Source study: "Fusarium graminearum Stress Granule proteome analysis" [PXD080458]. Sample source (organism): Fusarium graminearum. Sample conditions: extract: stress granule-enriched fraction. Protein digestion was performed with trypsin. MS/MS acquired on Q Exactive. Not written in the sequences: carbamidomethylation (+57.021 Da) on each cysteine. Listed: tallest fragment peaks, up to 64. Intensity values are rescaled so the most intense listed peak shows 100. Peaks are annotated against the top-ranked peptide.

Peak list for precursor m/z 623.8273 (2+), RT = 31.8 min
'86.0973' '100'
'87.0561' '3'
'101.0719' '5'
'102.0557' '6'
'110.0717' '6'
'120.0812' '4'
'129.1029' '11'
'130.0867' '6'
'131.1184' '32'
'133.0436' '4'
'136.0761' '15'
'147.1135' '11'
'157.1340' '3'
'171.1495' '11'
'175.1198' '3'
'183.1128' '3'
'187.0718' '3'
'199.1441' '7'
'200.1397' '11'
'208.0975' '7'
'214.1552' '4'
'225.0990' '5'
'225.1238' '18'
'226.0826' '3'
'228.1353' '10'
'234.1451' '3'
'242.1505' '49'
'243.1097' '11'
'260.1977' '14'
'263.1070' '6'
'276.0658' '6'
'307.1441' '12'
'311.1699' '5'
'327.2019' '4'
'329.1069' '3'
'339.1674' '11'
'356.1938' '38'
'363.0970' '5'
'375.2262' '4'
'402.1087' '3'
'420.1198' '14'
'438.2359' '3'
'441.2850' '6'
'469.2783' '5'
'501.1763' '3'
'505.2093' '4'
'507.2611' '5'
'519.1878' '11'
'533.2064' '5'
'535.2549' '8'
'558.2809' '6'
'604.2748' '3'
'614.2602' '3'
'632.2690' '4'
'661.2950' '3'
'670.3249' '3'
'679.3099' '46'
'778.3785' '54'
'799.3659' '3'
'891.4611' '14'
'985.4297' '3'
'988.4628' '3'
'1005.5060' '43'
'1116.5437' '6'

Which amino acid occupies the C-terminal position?
Lysine, K.

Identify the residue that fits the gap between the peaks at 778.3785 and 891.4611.
A gap of 113.0826 fits leucine or isoleucine (L/I), residue mass 113.0841.

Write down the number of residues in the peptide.
11 amino acid residues.

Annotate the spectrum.
147.11 = y1 +K | 260.20 = y2 +I | 375.23 = y3 +D | 535.25 = y4 +C | 679.31 = y6 +GS | 778.38 = y7 +V | 891.46 = y8 +I | 1005.51 = y9 +N | 242.15 = b2 +IQ | 356.19 = b3 +N | 469.28 = b4 +I | 129.10 = y1-18 | 130.09 = y1-17 | 604.27 = y5-18 | 661.30 = y6-18 | 1116.54 = y10-17 | 558.28 = y10-18^2 | 225.12 = b2-17 | 339.17 = b3-17 | 214.16 = a2 | 441.29 = a4 | 200.14 = NI-28 internal | 228.14 = NI internal | 243.11 = QN internal | 276.07 = CD internal | 327.20 = NIV internal | 363.10 = SCD internal | 420.12 = GSCD internal | 86.10 = L/I immonium | 87.06 = N immonium | 101.07 = Q immonium | 133.04 = C(cam) immonium

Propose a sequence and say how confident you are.
1. IQNIVGSCDIK - high
Probably mixed in: VVLGDESGQGEEYTVCK, 3+, precursor 623.96. Ions: 199.14 = b2 | 307.14 = y2 | 507.26 = y4 | 670.32 = y5 | 799.37 = y6 | 985.43 = y8